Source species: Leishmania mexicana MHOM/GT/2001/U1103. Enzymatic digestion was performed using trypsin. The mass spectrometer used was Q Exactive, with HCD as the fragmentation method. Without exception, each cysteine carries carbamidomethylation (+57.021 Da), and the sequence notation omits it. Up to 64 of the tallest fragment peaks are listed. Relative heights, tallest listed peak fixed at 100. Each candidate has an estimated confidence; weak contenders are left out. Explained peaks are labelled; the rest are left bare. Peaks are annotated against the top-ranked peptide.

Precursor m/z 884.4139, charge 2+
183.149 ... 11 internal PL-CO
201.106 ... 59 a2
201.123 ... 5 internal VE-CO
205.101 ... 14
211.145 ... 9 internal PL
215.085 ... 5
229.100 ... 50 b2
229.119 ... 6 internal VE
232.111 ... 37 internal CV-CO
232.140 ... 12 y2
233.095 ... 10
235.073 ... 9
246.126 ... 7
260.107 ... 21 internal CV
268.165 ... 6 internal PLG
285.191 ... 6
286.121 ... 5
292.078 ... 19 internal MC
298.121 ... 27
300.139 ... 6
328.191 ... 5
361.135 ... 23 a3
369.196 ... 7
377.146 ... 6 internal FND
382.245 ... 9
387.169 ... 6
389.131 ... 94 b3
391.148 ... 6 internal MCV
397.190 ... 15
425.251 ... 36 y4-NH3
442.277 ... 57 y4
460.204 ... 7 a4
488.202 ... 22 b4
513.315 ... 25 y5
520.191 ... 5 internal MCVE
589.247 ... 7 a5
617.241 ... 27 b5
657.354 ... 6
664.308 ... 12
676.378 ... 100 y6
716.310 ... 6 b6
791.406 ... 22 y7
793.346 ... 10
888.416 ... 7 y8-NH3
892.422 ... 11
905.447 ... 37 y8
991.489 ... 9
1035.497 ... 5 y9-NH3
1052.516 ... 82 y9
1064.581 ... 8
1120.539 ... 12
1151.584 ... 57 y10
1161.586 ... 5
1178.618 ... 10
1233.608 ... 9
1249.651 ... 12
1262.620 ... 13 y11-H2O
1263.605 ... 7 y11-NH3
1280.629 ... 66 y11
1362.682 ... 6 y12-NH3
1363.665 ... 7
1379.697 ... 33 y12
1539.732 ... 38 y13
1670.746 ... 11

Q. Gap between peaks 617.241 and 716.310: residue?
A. The spacing of 99.069 matches valine (V), whose residue mass is 99.068.

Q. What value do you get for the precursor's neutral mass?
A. 1766.813 Da, from (m/z − 1.00728) × 2.

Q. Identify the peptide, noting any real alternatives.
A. PMCVEVFNDYAPLGR
ID confidence: 0.99

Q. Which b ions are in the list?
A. b2, b3, b4, b5 and b6.

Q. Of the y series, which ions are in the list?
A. y2, y4, y5, y6, y7, y8, y9, y10, y11, y12 and y13.

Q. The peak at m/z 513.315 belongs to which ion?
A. m/z 513.315 is due to y5, that is, the last 5 residues (APLGR), charge 1+.

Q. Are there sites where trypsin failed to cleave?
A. No.